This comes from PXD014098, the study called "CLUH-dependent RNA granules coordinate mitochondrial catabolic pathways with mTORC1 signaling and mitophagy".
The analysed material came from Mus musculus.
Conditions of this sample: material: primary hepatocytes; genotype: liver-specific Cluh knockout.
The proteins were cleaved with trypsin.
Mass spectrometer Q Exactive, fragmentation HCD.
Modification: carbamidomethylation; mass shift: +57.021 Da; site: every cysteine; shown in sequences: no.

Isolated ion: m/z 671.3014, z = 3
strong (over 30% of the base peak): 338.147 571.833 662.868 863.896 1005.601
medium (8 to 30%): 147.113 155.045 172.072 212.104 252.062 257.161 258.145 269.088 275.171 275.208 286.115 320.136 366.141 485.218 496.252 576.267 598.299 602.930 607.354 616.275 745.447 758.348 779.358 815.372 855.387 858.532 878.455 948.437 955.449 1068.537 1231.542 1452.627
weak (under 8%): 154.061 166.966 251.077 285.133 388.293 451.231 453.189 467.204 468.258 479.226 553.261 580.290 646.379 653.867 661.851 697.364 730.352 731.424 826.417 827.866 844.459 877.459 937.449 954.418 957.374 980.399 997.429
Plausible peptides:
- NGNPNGGGLPHW[+31.9898]PEYDQK 0.90
Mods: dioxidation on W12 | Molecular formula: C87H122N26O30 | Calculated mass: 2010.8820 Da | Backbone bonds with an ion: 10 of 17 | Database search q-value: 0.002 | Source protein: Carboxylesterase 1D (Ces1d, Q8VCT4) | Location: 504-521 | Organism: Mus musculus | Observed mass: 2010.882 Da
Marked peaks: 863.896 [y15^2+] | 779.358 [y6] | 1231.542 [y9] | 172.072 [b2] | 286.115 [b3] | 576.267 [y15^3+] | 258.145 [y2-NH3] | 147.113 [y1] | 275.171 [y2] | 616.275 [y9^2+] | 758.348 [y13^2+] | 269.088 [b3-NH3] | 257.161 [y2-H2O] | 815.372 [y14^2+] | 855.387 [y15-NH3^2+] | 155.045 [b2-NH3] | 366.141 [b4-NH3] | 496.252 [PNGGGL internal] | 553.261 [y4] | 997.429 [y7] | 980.399 [y7-NH3] | 154.061 [b2-H2O] | 453.189 [PHW[+31.9898] internal]